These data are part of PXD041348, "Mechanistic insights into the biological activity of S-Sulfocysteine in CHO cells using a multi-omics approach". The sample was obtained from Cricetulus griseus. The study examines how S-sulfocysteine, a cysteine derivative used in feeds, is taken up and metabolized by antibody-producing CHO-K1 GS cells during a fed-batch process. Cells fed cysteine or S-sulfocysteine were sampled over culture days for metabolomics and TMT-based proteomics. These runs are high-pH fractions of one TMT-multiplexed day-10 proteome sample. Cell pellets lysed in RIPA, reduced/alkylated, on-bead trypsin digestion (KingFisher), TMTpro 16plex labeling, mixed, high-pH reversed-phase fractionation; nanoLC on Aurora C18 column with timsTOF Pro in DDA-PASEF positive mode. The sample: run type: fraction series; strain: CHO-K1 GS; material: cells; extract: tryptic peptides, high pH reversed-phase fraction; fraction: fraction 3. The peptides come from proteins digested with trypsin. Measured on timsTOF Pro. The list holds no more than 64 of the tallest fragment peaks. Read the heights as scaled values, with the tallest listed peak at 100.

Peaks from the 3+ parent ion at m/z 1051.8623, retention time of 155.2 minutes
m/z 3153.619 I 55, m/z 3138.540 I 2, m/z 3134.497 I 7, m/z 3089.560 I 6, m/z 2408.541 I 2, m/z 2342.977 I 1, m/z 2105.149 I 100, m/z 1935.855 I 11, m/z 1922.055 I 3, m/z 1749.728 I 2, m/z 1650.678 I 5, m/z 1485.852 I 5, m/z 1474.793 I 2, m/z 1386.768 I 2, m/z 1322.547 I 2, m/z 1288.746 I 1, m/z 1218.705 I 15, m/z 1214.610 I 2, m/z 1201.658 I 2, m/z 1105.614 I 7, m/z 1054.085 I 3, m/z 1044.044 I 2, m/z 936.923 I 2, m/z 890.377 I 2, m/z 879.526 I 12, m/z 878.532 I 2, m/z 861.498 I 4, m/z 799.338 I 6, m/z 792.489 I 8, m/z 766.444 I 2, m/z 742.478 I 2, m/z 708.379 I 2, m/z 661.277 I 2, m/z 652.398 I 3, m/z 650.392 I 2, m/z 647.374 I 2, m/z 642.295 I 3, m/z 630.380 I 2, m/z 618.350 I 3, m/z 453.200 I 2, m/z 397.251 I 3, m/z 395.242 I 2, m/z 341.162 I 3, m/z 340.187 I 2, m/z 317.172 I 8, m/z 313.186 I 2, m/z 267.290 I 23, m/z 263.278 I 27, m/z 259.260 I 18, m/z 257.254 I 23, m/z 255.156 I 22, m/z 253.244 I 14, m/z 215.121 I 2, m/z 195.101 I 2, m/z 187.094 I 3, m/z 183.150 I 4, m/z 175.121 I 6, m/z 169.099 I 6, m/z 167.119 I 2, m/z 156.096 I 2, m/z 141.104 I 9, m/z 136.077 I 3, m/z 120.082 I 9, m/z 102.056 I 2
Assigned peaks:
mz,ion
175.121,y1+
642.295,y6+
890.377,y8+
661.277,y12++
799.338,y14++
1935.855,y18+
792.489,b4+
879.526,b5+
1105.614,b7+
1218.705,b8+
1386.768,b10+
1485.852,b11+
1650.678,y15-H2O+
1749.728,y16-H2O+
1201.658,b8-NH3+
102.056,Imm-E
120.082,Imm-F
Ranked matches:
1) [+304.2071]-LNFLSPELPAVAEFSTNETM[+15.9949]GHSADR (90%)
Mods: a TMTpro tag on the N-terminus and oxidation on M20
Monoisotopic mass: 3152.5409 Da
Intensity explained: 20%
Backbone bonds with an ion: 11 of 25